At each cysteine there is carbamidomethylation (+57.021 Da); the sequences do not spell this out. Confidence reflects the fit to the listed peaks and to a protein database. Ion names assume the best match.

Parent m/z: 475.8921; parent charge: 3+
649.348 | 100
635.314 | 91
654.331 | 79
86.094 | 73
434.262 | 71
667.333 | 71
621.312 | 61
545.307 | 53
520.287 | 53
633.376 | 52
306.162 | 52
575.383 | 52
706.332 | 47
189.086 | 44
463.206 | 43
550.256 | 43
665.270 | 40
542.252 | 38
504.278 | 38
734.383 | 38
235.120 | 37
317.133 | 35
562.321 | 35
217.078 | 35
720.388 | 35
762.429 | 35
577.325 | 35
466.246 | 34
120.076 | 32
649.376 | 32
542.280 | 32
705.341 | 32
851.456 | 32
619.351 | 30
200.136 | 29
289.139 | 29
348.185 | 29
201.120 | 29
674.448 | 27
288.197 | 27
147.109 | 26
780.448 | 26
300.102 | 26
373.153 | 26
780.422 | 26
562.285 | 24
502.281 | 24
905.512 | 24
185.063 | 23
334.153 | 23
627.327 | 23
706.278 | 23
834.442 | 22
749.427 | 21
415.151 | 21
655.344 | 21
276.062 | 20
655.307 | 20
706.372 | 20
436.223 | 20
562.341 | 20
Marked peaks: 434.26 y4 | 562.32 y5 | 649.35 y6 | 720.39 y7 | 834.44 y8 | 334.15 b2 | 463.21 b3 | 706.28 b5 | 306.16 a2
Best match: WFEENASQSTVK (confidence 99%)
PTMs: none
Bonds covered: 7 of 11
Source protein: Interleukin enhancer-binding factor 2 (ILF2, Q12905)
Residues: 210-221
Species: Homo sapiens

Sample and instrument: Organism of origin: Homo sapiens. Experimental condition: material: induced pluripotent stem cells; strain: 32R1-P32. Proteins were subjected to digestion with trypsin. The data come from TripleTOF 5600.